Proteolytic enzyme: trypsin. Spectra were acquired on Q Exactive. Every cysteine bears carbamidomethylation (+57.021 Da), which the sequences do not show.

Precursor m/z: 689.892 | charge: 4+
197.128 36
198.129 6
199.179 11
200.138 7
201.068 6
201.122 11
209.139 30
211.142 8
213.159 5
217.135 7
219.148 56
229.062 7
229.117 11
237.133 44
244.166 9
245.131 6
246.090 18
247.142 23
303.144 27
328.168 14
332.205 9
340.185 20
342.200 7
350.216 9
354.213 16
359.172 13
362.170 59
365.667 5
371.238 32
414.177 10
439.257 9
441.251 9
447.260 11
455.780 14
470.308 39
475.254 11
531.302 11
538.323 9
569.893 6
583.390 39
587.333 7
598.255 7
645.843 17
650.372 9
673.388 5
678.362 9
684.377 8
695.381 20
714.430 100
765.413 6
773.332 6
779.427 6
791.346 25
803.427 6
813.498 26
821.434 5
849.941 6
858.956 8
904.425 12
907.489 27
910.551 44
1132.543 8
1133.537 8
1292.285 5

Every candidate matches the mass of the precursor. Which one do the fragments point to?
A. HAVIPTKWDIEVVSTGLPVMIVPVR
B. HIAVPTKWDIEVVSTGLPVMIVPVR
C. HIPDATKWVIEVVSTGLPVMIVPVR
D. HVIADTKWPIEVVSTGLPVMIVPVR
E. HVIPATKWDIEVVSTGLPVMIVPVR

Answer: D, HVIADTKWPIEVVSTGLPVMIVPVR.

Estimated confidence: secure
Ions assigned: y6 (714.430), b2 (237.133), y8 (910.551), y4 (470.308), y5 (583.390), int PV (197.128), y3 (371.238), a2 (209.139), y7 (813.498), int PIE (340.185), b12^2 (695.381), b11^2 (645.843), y3-NH3 (354.213), int PVM (328.168), y8^2 (455.780), int EV-CO (201.122), int EV (229.117), y8-NH3^2 (447.260), b3 (350.216), int LPVM (441.251), int PIEVV (538.323), b3-H2O (332.205), int PIEV (439.257), int PI (211.142), b16-NH3^2 (858.956), int IEV (342.200), int MI-CO (217.135), b7 (765.413), int MI (245.131), y21^3 (779.427), int PV+i (198.129), int VI (213.159)